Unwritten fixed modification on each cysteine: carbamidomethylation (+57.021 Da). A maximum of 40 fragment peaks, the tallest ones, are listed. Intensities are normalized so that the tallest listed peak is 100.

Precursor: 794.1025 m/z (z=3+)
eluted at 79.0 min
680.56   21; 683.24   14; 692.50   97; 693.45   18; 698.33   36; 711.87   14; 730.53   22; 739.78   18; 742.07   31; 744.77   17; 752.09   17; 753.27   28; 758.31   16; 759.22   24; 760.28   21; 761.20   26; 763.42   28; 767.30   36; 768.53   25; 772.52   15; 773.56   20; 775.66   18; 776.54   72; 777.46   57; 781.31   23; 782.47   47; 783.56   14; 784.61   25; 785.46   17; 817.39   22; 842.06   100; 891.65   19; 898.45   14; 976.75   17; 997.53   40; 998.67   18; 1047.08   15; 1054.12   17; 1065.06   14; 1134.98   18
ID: ITDVVAVEAVPLDQIDQSLVQK
Estimated confidence: very likely
Modifications: none; Calculated monoisotopic mass: 2379.2897 Da; Error: -1.7 ppm; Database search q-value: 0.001; Observed mass: 2379.286 Da; Peptide ends: one end was not made by the enzyme
Assigned peaks: [(692.50, "y12++"), (698.33, "b7"), (742.07, "y13++"), (782.47, "b15++"), (817.39, "y7"), (842.06, "y15++"), (891.65, "y16++"), (898.45, "b9"), (976.75, "y18++"), (997.53, "b10"), (998.67, "b10 isotope")]

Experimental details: Protease used: trypsin. The spectra were recorded with CID fragmentation. Fragment masses are of low resolution, good to about 0.5 m/z.